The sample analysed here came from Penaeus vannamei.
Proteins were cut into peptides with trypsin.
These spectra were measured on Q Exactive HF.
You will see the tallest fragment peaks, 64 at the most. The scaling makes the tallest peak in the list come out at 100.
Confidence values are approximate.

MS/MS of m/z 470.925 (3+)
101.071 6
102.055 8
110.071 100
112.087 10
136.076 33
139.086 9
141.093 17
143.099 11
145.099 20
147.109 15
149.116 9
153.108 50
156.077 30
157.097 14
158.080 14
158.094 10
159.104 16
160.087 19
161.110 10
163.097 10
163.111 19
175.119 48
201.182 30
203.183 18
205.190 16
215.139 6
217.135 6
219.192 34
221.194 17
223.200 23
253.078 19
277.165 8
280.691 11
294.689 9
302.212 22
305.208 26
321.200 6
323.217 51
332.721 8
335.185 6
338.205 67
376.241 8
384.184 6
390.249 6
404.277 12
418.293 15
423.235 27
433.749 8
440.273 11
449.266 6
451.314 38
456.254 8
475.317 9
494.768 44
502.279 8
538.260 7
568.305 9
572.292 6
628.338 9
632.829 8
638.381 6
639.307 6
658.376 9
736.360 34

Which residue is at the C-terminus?
Arginine, R.

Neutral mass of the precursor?
The expression (m/z − 1.00728) × 3 evaluates to 1409.753 Da.

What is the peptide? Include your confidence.
  [iTRAQ8plex]-VRDPTDFTR: 0.99

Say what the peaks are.
ion	m/z
Imm-R-NH3	112.09
y1-NH3	158.09
y1	175.12
b2(2+)	280.69
b3(2+)	338.21
b1	404.28
y3	423.24
b6(2+)	494.77
y4	538.26
b7(2+)	568.31
y5	639.31
b3-NH3	658.38
y6	736.36

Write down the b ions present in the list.
b1, b2, b3, b6 and b7.

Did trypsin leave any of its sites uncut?
Missed after R2; count 1.